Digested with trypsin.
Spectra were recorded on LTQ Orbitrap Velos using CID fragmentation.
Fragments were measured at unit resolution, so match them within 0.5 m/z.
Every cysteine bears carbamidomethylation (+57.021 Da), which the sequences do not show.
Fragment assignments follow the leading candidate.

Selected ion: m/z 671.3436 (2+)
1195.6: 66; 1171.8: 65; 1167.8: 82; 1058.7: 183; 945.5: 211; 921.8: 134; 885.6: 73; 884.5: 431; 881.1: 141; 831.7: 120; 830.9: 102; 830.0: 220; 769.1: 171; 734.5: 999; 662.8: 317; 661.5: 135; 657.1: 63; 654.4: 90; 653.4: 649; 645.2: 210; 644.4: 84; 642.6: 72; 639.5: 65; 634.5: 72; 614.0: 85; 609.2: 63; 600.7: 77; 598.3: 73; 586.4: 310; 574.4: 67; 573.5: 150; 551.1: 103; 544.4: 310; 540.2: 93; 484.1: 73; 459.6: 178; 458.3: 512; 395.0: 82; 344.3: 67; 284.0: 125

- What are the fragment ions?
  y3 (458.3), y4 (573.5), y5 (644.4), y8 (945.5), y9 (1058.7), y10 (1171.8), y10²⁺ (586.4), b3 (284.0), b9 (884.5), b11 (1167.8), y2-NH3 (344.3), precursor-H2O²⁺ (662.8), y4 isotope (574.4), b9 isotope (885.6)

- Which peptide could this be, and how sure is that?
  VAIIDGEADPWR
ID confidence: firm